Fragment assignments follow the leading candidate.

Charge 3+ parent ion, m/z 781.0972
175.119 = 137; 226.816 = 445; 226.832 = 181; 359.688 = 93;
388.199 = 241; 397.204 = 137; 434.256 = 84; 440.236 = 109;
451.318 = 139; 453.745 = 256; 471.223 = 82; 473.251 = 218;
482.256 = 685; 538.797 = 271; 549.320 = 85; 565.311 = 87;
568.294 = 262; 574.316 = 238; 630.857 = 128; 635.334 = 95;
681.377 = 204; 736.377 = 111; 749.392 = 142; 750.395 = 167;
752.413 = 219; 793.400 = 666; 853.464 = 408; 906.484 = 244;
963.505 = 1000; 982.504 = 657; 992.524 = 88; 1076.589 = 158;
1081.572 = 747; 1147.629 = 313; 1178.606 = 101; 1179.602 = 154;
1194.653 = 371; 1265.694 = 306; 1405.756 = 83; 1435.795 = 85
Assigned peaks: 175.119 is y1, 434.256 is b1, 440.236 is y3, 568.294 is y4, 635.334 is b4, 681.377 is y5, 736.377 is b5, 752.413 is y6, 793.400 is b6, 853.464 is y7, 906.484 is b7, 963.505 is b8, 982.504 is y8, 1076.589 is b9, 1081.572 is y9, 1147.629 is b10, 1194.653 is y10, 1265.694 is y11, 1435.795 is y13
Putative peptide: [TMTpro]-ESGGTGLGLAIVETAIQQHR [99%]
PTMs: a TMTpro tag on the N-terminus | Precursor error: -1.0 ppm | Matched intensity: 61% | Bond coverage: 16 of 19 | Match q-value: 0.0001 | Neutral mass: 2340.270 Da | Residues whose order the peaks leave open: S2-G4, Q18-H19

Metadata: Peptides were generated by digestion with trypsin. These spectra were measured on Orbitrap Fusion Lumos.